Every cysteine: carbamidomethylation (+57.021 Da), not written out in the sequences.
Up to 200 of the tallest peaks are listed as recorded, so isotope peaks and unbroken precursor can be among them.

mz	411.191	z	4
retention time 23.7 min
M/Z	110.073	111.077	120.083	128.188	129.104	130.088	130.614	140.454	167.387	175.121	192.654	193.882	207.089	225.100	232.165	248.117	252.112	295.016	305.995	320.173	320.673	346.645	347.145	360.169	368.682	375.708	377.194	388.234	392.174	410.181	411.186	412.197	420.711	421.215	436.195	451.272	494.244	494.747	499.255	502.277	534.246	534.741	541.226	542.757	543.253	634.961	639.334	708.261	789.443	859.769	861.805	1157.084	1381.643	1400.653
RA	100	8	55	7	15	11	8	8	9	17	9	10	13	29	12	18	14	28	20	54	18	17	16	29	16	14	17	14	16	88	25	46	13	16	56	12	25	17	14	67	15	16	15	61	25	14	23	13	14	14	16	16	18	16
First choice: HSANMNFSNHNNVR
Assignment confidence: very high, 99%
Modifications: none
Theoretical neutral mass: 1640.7226 Da
Share of listed intensity explained: 49%
Protein: Erbin (ERBIN, Q96RT1)
Stretches of unproven order: H1-S2, A3-M5, N12-V13
Interpreted peaks: 110.073 is H immonium; 111.077 is H immonium 13C; 120.083 is F immonium; 175.121 is y1+; 207.089 is b2-H2O+; 225.100 is b2+; 252.112 is internal NH; 320.173 is y5++; 320.673 is y5++ 13C; 368.682 is y6-NH3++; 377.194 is y6++; 388.234 is y3+; 392.174 is b4-H2O+; 420.711 is y7++; 494.244 is y8++; 494.747 is y8++ 13C; 502.277 is y4+; 541.226 is b5+; 542.757 is y9-NH3++; 543.253 is y9-NH3++ 13C; 639.334 is y5+

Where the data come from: Species: Homo sapiens. The proteins were cleaved with trypsin. Tandem mass spectra were obtained by HCD.